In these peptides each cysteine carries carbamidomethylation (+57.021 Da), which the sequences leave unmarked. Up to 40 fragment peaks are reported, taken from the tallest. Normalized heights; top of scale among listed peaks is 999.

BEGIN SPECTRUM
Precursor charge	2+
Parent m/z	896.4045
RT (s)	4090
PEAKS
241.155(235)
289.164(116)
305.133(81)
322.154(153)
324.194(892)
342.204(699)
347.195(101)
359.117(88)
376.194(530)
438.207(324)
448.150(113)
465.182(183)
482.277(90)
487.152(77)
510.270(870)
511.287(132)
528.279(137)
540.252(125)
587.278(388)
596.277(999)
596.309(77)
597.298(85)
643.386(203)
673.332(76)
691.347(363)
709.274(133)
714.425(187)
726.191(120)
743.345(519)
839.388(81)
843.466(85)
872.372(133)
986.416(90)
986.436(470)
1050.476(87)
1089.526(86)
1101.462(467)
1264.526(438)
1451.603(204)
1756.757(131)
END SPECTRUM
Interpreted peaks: 241.155 [b2], 289.164 [y2], 324.194 [b3-H2O], 342.204 [b3], 376.194 [y3], 510.270 [b4-H2O], 528.279 [b4], 596.277 [y5], 673.332 [b5-H2O], 691.347 [b5], 743.345 [y6], 986.436 [y8], 1101.462 [y9], 1264.526 [y10]
Rank 1: (fo)-LVTWYDNEFGYSNR 90%
PTMs: formylation on the N-terminus | Elemental formula: C82H110N20O26 | Calculated mass: 1790.7900 Da | Matched intensity: 66% | Bonds covered: 9 of 13 | Residues the ladder does not order: L1-V2, N7-E8, G10-Y11, N13-R14

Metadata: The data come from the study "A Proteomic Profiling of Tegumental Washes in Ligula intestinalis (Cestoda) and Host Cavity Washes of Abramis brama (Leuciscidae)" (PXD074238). Sample details: extract: PBS wash with protease inhibitors. Proteolysis was carried out with trypsin. Measured on timsTOF Pro.